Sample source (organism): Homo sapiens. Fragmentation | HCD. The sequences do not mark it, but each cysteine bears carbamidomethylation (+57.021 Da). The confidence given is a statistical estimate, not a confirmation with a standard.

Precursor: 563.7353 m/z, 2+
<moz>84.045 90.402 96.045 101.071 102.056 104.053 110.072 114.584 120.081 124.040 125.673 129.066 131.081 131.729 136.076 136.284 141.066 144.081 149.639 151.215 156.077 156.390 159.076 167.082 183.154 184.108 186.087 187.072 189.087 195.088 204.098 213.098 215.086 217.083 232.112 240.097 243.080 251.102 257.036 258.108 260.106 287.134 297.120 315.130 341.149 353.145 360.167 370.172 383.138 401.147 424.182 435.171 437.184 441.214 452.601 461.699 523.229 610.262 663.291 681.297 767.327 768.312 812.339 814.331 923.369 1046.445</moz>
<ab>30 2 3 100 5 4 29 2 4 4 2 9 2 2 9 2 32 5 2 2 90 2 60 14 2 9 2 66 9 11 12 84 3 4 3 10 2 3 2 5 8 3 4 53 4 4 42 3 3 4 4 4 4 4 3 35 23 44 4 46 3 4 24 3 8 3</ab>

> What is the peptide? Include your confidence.
#1 GEQMASYFGH, probability 99%

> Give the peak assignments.
101.071 [Q immonium], 156.077 [y1], 213.098 [y2], 187.072 [b2], 159.076 [a2], 315.130 [b3], 681.297 [y6], 610.262 [y5], 360.167 [y3], 461.699 [y8-H2O^2], 84.045 [E-H2O immonium], 110.072 [H immonium], 812.339 [y7], 523.229 [y4], 195.088 [y2-H2O], 240.097 [int. EQ-H2O], 136.076 [Y immonium], 923.369 [y8-NH3], 260.106 [int. QM], 102.056 [E immonium], 258.108 [int. EQ], 297.120 [b3-H2O], 663.291 [y6-H2O], 104.053 [M immonium], 120.081 [F immonium], 232.112 [int. QM-CO], 287.134 [a3], 251.102 [int. SY]

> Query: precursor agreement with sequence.
The m/z calculates to 563.7347, so the error is +1.0 ppm.

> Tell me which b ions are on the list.
b2 and b3.